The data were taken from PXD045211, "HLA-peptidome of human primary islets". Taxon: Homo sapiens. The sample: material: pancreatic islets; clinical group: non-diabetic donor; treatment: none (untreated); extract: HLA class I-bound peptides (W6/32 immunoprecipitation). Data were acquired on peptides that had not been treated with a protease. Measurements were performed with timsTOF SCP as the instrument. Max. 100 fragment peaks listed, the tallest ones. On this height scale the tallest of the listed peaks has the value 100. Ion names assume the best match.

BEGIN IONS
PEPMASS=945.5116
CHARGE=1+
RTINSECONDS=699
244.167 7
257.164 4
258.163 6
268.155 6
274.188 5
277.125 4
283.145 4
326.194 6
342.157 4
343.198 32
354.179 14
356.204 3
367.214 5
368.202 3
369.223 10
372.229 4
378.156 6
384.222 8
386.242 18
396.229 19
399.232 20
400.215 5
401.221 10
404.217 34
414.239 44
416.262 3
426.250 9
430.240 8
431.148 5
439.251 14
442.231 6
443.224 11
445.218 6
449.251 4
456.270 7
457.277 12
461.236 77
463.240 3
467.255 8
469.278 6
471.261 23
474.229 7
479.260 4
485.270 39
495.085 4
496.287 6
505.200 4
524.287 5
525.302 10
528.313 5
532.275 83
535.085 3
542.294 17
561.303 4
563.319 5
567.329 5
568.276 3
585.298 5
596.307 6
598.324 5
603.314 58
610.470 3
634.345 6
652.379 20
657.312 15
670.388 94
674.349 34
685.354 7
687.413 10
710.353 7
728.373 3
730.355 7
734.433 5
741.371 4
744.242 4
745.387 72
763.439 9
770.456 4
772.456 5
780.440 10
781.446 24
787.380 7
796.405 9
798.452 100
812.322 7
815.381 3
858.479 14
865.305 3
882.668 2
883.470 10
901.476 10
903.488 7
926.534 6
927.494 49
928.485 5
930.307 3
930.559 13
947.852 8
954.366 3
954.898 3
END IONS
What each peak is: 244.167: a3; 257.164: internal KQ; 343.198: b4; 386.242: a5; 396.229: b5-H2O; 404.217: y3; 414.239: b5; 443.224: y4-H2O; 457.277: a6; 461.236: y4; 467.255: b6-H2O; 485.270: b6; 524.287: b7-H2O; 532.275: y5; 542.294: b7; 585.298: y6-H2O; 603.314: y6; 652.379: b8-H2O; 657.312: y7-NH3; 670.388: b8; 674.349: y7; 728.373: y8-NH3; 745.387: y8; 770.456: a9; 780.440: b9-H2O; 798.452: b9; 858.479: y9; 927.494: precursor-H2O; 928.485: precursor-NH3
ID: SLAAAAGKQE (confidence 99%)
Chemical formula: C39H68N12O15; Precursor error: +12.3 ppm; Explained intensity: 65%; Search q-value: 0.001; Protein match: Somatostatin (SST, P61278); Residues: 38-47; Taxon: Homo sapiens